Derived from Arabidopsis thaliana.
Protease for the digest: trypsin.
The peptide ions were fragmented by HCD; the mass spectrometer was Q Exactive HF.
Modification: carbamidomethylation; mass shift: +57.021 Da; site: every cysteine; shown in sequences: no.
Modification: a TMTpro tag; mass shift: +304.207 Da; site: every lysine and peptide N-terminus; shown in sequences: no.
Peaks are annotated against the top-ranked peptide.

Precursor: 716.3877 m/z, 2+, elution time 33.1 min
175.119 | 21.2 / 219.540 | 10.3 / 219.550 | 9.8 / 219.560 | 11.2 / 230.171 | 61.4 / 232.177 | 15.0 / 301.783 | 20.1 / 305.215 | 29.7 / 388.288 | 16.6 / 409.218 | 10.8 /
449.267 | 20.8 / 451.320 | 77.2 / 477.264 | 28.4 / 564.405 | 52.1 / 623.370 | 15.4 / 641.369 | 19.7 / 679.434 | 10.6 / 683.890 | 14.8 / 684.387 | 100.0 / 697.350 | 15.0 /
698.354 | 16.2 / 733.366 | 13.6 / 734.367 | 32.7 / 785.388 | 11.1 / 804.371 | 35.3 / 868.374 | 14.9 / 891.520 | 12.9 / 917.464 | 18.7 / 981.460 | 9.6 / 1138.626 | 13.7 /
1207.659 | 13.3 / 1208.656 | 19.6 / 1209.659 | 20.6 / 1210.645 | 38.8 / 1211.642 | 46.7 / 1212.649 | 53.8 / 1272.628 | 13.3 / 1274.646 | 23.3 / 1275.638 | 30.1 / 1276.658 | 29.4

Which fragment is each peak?
mz,ion
305.215,cleaved tag
449.267,a(2)
451.320,y(1)
477.264,b(2)
564.405,y(2)
679.434,y(3)
684.387,parent-CH4SO²⁺
804.371,b(5)-CH4SO
868.374,b(5)
891.520,y(5)-CH4SO
981.460,b(6)

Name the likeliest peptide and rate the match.
GDM(ox)EDIK
Confidence in the match: 0.98